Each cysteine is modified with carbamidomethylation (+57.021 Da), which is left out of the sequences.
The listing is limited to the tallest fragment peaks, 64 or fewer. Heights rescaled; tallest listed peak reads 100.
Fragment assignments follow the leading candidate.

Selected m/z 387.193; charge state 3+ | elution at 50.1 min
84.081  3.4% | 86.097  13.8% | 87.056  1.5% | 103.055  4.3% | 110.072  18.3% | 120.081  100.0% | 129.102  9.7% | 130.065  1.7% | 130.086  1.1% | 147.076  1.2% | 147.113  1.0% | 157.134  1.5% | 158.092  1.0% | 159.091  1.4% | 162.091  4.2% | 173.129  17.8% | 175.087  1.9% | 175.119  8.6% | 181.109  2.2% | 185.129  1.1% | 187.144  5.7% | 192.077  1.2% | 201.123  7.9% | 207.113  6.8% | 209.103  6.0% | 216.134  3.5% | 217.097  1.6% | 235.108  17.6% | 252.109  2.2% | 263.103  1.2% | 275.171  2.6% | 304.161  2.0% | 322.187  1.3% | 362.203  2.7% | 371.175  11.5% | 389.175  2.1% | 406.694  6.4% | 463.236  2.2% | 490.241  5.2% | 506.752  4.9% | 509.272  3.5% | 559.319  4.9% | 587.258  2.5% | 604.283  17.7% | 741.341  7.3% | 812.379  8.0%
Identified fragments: 175.119 [y1], 304.161 [y2], 490.241 [y3], 604.283 [y4], 741.341 [y5], 371.175 [y5^2], 812.379 [y6], 406.694 [y6^2], 463.236 [y7^2], 506.752 [y8^2], 235.108 [b2], 158.092 [y1-17], 587.258 [y4-17], 217.097 [b2-18], 207.113 [a2], 157.134 [int LA-28], 173.129 [int SL-28], 181.109 [int AH-28], 185.129 [int LA], 201.123 [int SL], 209.103 [int AH], 252.109 [int HN], 322.187 [int LAH], 86.097 [immonium L/I], 87.056 [immonium N], 110.072 [immonium H], 120.081 [immonium F], 159.091 [immonium W]
Top hit: FSLAHNWER
Confidence: confident, 99%
Formula: C53H74N16O14
Calculated monoisotopic mass: 1158.5570 Da
Explained intensity: 83%
Cleavages seen: 8 of 8
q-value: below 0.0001
Precursor neutral mass: 1158.557 Da

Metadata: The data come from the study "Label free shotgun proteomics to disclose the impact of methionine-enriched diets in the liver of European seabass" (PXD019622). The biological material was derived from Dicentrarchus labrax. Experimental condition: material: liver; time: 85 days of feeding. The enzyme used for digestion was trypsin. The instrument in this experiment was Q Exactive.